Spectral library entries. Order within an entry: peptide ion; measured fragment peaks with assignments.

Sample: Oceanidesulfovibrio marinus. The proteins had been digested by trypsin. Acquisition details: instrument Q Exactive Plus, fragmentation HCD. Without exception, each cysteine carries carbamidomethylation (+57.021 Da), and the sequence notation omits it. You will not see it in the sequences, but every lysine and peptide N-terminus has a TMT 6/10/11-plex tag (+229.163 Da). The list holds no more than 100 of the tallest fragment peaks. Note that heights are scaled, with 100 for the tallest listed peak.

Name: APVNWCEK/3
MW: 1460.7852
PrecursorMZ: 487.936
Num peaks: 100
101.07 2
102.06 5 E immonium
110.07 6
114.13 2
116.02 2
120.08 13
132.08 5
133.04 16 C(cam) immonium
136.08 3
153.10 12
158.09 4
159.09 100 W immonium
170.06 8
173.15 2
175.12 20
175.16 3
185.64 6
187.09 7
188.16 2
199.07 3
199.63 5
201.11 12
204.11 3
220.88 2
229.10 8
230.17 39 cleaved tag
235.17 5
244.16 4 y2-H2O(2+)
245.18 3
248.18 9
256.11 2
273.13 3 internal NW-CO
273.21 6 a1
284.10 9
288.20 2
301.13 2 internal NW
301.21 41 b1
304.69 3
311.17 4 internal PVN
315.26 3
324.17 3 y3-H2O(2+)
333.18 3 y3(2+)
333.20 3
343.25 4
367.23 7
367.71 10
375.27 2
376.28 66 y1
376.72 6
390.22 4
390.72 2
397.72 3
398.26 8 b2
399.23 4
402.25 9
415.78 2
417.70 3 y4-NH3(2+)
430.25 5
447.73 2
456.73 6
459.28 3
469.33 9 a3
475.34 4
476.26 2
480.31 3
482.26 11 precursor-NH3(3+)
497.33 34 b3
504.31 3
505.28 2
505.32 71 y2
514.35 3
523.34 8
571.36 6
572.37 8
583.38 8 a4
610.38 3
611.32 2
611.37 68 b4
631.37 2
633.30 6
645.45 2
647.35 2
648.33 3
665.35 39 y3
668.39 4
670.41 4
686.41 7
707.90 2
737.41 3
746.38 10
769.45 5 a5
794.45 2
797.45 6 b5
798.47 2
815.49 5
817.48 3
818.50 4
819.49 4
851.43 4 y4
877.42 7
Probability: 99%

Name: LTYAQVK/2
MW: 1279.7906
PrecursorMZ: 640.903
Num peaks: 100
101.07 2 Q immonium
102.06 8
110.07 8
120.08 7
133.04 3
136.08 13 Y immonium
155.08 3
157.10 2
160.22 5
160.23 5
160.35 3
173.15 5
175.12 15
175.16 4
176.16 7
186.15 2
187.07 2
188.16 4
210.02 3
212.10 3
221.37 4
227.10 3
229.17 3
230.17 100 cleaved tag
248.18 13
273.21 3
279.13 15
288.08 4
301.21 5
306.16 2
315.26 20 a1
328.18 2
329.19 8
329.24 2
331.22 3
336.70 3
343.25 42 b1
344.21 7
350.65 3
359.21 6
376.28 55 y1
377.72 7
400.28 4
416.31 2 a2
416.70 4
444.30 21 b2
462.25 3
464.27 3
475.34 16 y2
489.36 4
491.28 4
533.29 10
535.31 2
541.36 3
553.26 2
559.31 3
563.33 3
569.35 5
572.32 5
579.37 3 a3
582.36 10
589.35 3 b3-H2O
592.37 3
603.40 15 y3
606.35 3
606.65 2
607.36 11 b3
608.37 14
616.33 14
618.89 11
621.34 3
631.39 2
631.90 14 precursor-H2O(2+)
648.31 3
674.44 17 y4
678.40 11 b4
687.41 3
715.40 10
735.34 6
801.43 3
806.46 16 b5
832.40 5
837.50 12 y5
842.37 2
844.44 7
889.41 5
891.41 3
895.43 3
905.53 10 b6
923.54 3
930.47 3
938.55 29 y6
981.55 2
1030.51 3
1051.64 10
1105.65 2
1121.67 5
1122.67 24
1123.67 28
1125.68 26
Probability: 99%

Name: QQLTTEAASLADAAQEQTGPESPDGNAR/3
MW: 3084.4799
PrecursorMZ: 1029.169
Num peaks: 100
101.07 6 Q immonium
143.08 4 internal AA
173.13 5 internal SL-CO
175.12 27 y1
187.07 6 internal AD
200.10 16 internal AQ
201.12 10 internal SL
212.10 17 internal QT-H2O
213.09 11 internal PD
227.10 8 internal PE
230.11 12 internal QT
240.10 8 internal QE-H2O
241.08 10
246.16 22 y2
258.11 29 internal QE
271.14 5 internal AAQ
272.16 5 internal ASL
300.15 8 internal LAD
302.14 5 internal TEA
314.13 9 internal PES
323.14 4
329.15 16 internal AQE
341.14 11 internal EQT-H2O
350.71 4
358.23 8 b1
359.16 6 internal EQT
360.20 6 y3
368.16 7 internal QEQ-H2O
369.14 7
383.23 8
386.17 15 internal QEQ
387.19 17 internal SLAD
392.23 8
400.18 4 internal AAQE
417.22 70 y4
440.21 6
456.75 37
457.20 7 internal AQEQ
458.23 14
465.76 33
469.20 5
470.19 4
486.29 10 b2
487.21 5 internal QEQT
492.27 6
501.28 74
511.25 5
515.21 6
527.79 4
529.26 10
536.80 50
558.25 4
571.31 71
580.31 35
599.37 24 b3
600.30 4
605.77 4 y12-H2O(2+)
612.27 4 y6-NH3
627.85 51
629.30 91 y6
636.85 9
663.37 5
672.37 18
700.42 22 b4
716.33 66 y7
720.88 8
729.89 6
734.33 5 y14-H2O(2+)
765.40 7
765.90 7
801.47 15 b5
929.47 13
930.51 37 b6
942.43 68 y9
982.43 6 y10-NH3
999.45 100 y10
1001.55 31 b7
1072.58 54 b8
1100.50 50 y11
1141.61 29 b9-H2O
1159.62 29 b9
1210.54 5 y12-H2O
1211.53 11 y12-NH3
1228.55 27 y12
1254.69 20 b10-H2O
1272.70 11 b10
1339.59 8 y13-H2O
1340.58 5 y13-NH3
1343.74 21 b11
1357.60 24 y13
1458.77 17 b12
1468.64 7 y14-NH3
1485.65 11 y14
1529.80 14 b13
1556.69 8 y15
1600.84 20 b14
1627.73 4 y16
1728.89 5 b15
1729.90 5 b15 isotope
1857.93 4 b16
Probability: 99%

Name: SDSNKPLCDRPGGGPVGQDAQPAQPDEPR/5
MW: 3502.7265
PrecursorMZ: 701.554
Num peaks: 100
101.05 3
101.07 30 Q immonium
141.10 9 internal PA-CO
159.08 7 internal DA-CO
169.06 3
169.10 14 internal PA
175.12 6 y1
175.47 2
186.09 14 internal GQ
186.12 6
187.07 10 internal DA
200.10 9 internal AQ
221.01 2
227.07 3
230.17 7 cleaved tag
244.09 5 internal QD
248.18 3
255.14 3 y2-NH3
262.15 8
269.16 3
272.17 44 y2
284.09 20
297.16 31 internal AQP
301.11 16 internal GQD
307.15 11 y5(2+)
315.13 4 internal QDA
342.13 2 internal PDE
355.12 4
362.17 5 y6-H2O(2+)
372.15 2 internal GQDA
376.28 2
401.21 14 y3
432.23 6 b2
446.71 3 y8-NH3(2+)
455.22 33 y8(2+)
486.22 6
495.78 9 b5(2+)
510.25 6 y9-H2O(2+)
516.24 3 y4
544.62 2 b10(3+)
544.96 3 b10(3+) isotope
595.30 4
595.56 5
596.27 3 y5-NH3
599.81 6
600.05 5
601.31 4
613.29 61 y5
618.33 6
633.66 3
634.00 37 b14(3+)
638.28 3 internal PAQPDE
645.25 2
645.33 3
666.00 3
666.34 7 b15(3+)
669.36 5
669.82 35
669.89 24
674.31 3
680.04 3
681.35 5
683.29 6
690.04 27
692.89 2
693.38 7
699.04 8
699.37 100 b16(3+)
718.38 33 b17(3+)
723.34 2 y6-H2O
724.05 5
724.32 5 y6-NH3
738.38 10 b9(2+)
741.35 17 y6
751.73 8
758.39 3
760.73 3
761.06 23 b18(3+)
775.74 2
793.73 9
799.07 7
799.41 95 b19(3+)
808.42 2
812.39 10 y7
813.75 3
817.74 3
822.75 5
823.08 45 b20(3+)
828.76 11
856.44 14 b11-NH3(2+)
859.77 2
865.44 5
865.77 46 b21(3+)
909.44 99 y8
922.13 2
1020.47 5 y9-NH3
1037.50 4 y9
1141.65 4
1199.10 3
1234.12 4 b20(2+)
Probability: 99%

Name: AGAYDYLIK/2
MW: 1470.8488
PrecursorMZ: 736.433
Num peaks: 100
102.06 4
110.07 9
120.08 9
132.13 3
133.04 11
136.08 19 Y immonium
159.13 3
166.05 3
169.13 5
173.15 6
175.12 6
175.16 4
176.16 6
181.10 3
184.10 6
184.11 5
184.23 4
184.24 5
186.15 3
188.16 6
197.13 6
199.11 3
227.10 3
229.17 5
230.16 3
230.17 100 cleaved tag
230.18 4
233.13 4
248.18 22
273.21 14 a1
288.20 3
301.21 25 b1
301.24 7
301.65 3
301.67 6
311.17 3
324.10 3
325.09 3
329.24 16
341.13 6
342.11 12
343.25 8
358.23 12 b2
375.27 3
376.28 77 y1
401.27 7 a3
407.16 4 internal GAYD
410.24 3
429.27 23 b3
433.30 7
447.31 3
458.28 3
473.33 8
489.36 28 y2
490.32 15
492.30 8
540.21 4
560.36 4
563.34 3
564.33 3 a4
592.33 11 b4
602.45 12 y3
608.24 3
609.35 3
621.90 6
639.37 8
642.37 3
658.36 4
702.40 19
707.36 56 b5
726.40 3
727.42 7 precursor-H2O(2+)
765.51 45 y4
770.41 6
800.48 2
818.39 15
836.51 3
840.47 4
842.44 3
870.42 18 b6
880.53 9 y5
903.48 5
931.48 10
955.52 3
963.46 3
980.51 3
982.49 7
983.50 26 b7
1041.66 3
1043.60 9 y6
1055.62 3
1096.59 18 b8
1114.62 5
1143.57 5
1171.66 13 y8
1242.69 13
1299.73 3
1313.73 25
1314.73 42
1317.74 23
Probability: 99%